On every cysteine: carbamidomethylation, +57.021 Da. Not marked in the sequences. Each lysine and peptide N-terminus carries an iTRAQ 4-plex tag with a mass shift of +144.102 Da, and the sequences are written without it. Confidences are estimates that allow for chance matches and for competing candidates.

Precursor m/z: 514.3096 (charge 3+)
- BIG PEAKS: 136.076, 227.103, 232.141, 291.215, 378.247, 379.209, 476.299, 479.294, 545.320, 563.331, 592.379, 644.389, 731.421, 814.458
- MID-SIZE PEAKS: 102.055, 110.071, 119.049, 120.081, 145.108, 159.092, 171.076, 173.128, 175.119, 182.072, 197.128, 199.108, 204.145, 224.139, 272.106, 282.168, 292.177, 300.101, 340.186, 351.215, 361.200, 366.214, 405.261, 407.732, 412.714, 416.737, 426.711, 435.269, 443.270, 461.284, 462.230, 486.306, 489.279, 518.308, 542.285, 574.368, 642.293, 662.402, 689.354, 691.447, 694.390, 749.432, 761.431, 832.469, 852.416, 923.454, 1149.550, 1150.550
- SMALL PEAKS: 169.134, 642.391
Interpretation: FLASVSTVLTSK, weak, 50% or FIASVSTVLTSK, weak, 50%
Precursor neutral mass: 1539.907 Da
Ion assignments, assuming the first: [(291.215, "y1"), (378.247, "y2"), (479.294, "y3"), (592.379, "y4"), (691.447, "y5"), (292.177, "b1"), (405.261, "b2"), (476.299, "b3"), (563.331, "b4"), (662.402, "b5"), (749.432, "b6"), (461.284, "y3-H2O"), (574.368, "y4-H2O"), (545.320, "b4-H2O"), (644.389, "b5-H2O"), (731.421, "b6-H2O"), (832.469, "b7-H2O"), (120.081, "imm F"), (145.108, "intact tag")]

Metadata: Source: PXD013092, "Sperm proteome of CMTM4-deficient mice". Sample from Mus musculus. Conditions of this sample: material: sperm; itraq mix: Cmtm4 knockout and wild type. The proteins were cleaved with trypsin. Spectra from Q Exactive.